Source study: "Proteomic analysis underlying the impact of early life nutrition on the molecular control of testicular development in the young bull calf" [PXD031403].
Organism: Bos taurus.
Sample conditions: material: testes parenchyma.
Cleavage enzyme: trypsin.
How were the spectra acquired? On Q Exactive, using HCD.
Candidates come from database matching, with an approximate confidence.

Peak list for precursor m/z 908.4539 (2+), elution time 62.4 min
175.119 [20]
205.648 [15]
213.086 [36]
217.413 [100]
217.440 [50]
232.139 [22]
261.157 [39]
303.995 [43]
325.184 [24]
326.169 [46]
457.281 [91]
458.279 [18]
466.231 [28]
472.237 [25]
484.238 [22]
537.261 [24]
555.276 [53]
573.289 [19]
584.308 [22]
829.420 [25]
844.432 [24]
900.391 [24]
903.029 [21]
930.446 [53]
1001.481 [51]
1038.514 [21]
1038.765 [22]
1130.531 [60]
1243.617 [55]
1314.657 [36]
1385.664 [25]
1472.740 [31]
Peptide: ETISAALEATENEPVNK, confident, 99%
Modifications: none; Chemical formula: C76H126N20O31; Theoretical neutral mass: 1814.8898 Da; Backbone bonds with an ion: 10 of 16; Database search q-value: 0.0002; From protein: Zinc finger protein 638 (ZNF638, A0AAA9TB71); Protein positions: 1019-1035; Taxon: Bos taurus; Precursor neutral mass: 1814.893 Da
Assigned peaks: b2-H2O+ 213.086, y2+ 261.157, b3-H2O+ 326.169, y4+ 457.281, b5-H2O+ 484.238, b6-H2O+ 555.276, b6+ 573.289, y7+ 829.420, y8+ 930.446, y9+ 1001.481, y10+ 1130.531, y11+ 1243.617, y12+ 1314.657, y13+ 1385.664, y14+ 1472.740